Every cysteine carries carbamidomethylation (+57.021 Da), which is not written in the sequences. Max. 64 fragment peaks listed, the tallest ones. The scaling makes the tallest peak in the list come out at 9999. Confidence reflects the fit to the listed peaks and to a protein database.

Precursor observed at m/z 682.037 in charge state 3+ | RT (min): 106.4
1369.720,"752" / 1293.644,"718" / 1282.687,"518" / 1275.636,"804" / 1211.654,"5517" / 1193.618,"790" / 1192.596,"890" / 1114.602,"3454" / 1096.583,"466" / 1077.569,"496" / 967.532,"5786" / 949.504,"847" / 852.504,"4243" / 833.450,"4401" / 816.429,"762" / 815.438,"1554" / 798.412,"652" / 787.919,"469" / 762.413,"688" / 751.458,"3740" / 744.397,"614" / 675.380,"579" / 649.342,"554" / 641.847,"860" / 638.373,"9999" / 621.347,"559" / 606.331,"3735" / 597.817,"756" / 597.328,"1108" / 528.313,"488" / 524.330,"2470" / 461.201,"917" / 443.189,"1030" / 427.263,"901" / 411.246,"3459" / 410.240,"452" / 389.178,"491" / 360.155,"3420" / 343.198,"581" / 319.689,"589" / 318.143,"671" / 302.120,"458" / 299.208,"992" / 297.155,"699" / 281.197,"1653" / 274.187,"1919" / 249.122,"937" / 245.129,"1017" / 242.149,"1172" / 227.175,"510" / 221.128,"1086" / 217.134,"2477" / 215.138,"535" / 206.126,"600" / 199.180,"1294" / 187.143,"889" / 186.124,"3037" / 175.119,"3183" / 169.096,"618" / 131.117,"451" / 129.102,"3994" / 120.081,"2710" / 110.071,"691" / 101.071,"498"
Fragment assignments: imm Q at 101.071, imm H at 110.071, imm F at 120.081, b2-NH3 at 169.096, y1 at 175.119, b2 at 186.124, int(TI-CO) at 187.143, y3(2+) at 206.126, int(TI) at 215.138, int(PF-CO) at 217.134, int(TF-CO) at 221.128, int(LQ) at 242.149, int(PF) at 245.129, int(TF) at 249.122, y2 at 274.187, b3-H2O at 281.197, b3 at 299.208, y5(2+) at 319.689, int(LQT) at 343.198, int(PFD) at 360.155, b4-NH3 at 410.240, y3 at 411.246, b4 at 427.263, int(PFDT) at 461.201, y4 at 524.330, b5 at 528.313, y10-H2O(2+) at 597.328, y10-NH3(2+) at 597.817, y10(2+) at 606.331, y5-NH3 at 621.347, y5 at 638.373, y11(2+) at 641.847, b6 at 675.380, b7-H2O at 744.397, y6 at 751.458, b7 at 762.413, b8-H2O at 815.438, b8-NH3 at 816.429, b8 at 833.450, y7 at 852.504, y8 at 967.532, b10 at 1077.569, y9-H2O at 1096.583, y9 at 1114.602, b11 at 1192.596, y10 at 1211.654, b12-H2O at 1275.636, y11 at 1282.687, b12 at 1293.644, y12 at 1369.720
Sequence: GKLQTFSAPFDTINLHVR
Match confidence: confident
Mods: none | Molecular formula: C93H146N26O26 | Share of listed intensity explained: 87%

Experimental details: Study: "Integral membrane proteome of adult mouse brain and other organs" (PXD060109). The sample analysed here came from Mus musculus. Enzyme: trypsin.